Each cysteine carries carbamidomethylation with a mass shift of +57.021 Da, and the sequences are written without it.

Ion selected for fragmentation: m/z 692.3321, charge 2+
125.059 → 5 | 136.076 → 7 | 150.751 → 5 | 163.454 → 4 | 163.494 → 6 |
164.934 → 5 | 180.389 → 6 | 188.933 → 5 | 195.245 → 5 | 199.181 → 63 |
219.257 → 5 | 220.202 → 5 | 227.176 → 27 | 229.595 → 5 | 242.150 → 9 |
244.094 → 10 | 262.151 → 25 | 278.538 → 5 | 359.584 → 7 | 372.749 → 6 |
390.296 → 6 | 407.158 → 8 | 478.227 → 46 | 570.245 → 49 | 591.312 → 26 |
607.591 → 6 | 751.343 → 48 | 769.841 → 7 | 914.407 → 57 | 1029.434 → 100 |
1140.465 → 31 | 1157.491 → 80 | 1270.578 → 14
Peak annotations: 262.151 y2 +SR, 478.227 y4 +SE, 591.312 y5 +I, 751.343 y6 +C, 914.407 y7 +Y, 1029.434 y8 +D, 1157.491 y9 +Q, 1270.578 y10 +L, 227.176 b2 +IL, 1140.465 y9-17, 570.245 y9-18^2, 199.181 a2, 242.150 int(LQ), 244.094 int(QD), 407.158 int(QDY), 136.076 Imm-Y
Suggested sequence: ILQDYCISESR [confident, 99%]
Mods: only the fixed ones
Precursor error: -0.3 ppm
Cleavages seen: 8 of 10
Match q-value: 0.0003
Protein: J domain-containing protein (PBANKA_0906900, A0A509AJT1)
Protein positions: 911-921
Organism: Plasmodium berghei
Precursor neutral mass: 1382.650 Da
Stretches of unproven order: S8-E9, S10-R11

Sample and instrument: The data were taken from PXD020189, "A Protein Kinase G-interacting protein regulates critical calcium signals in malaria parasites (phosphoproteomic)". Source species: Plasmodium berghei ANKA. The sample: strain: ANKA. Digest: trypsin. Measured on Orbitrap Fusion Lumos.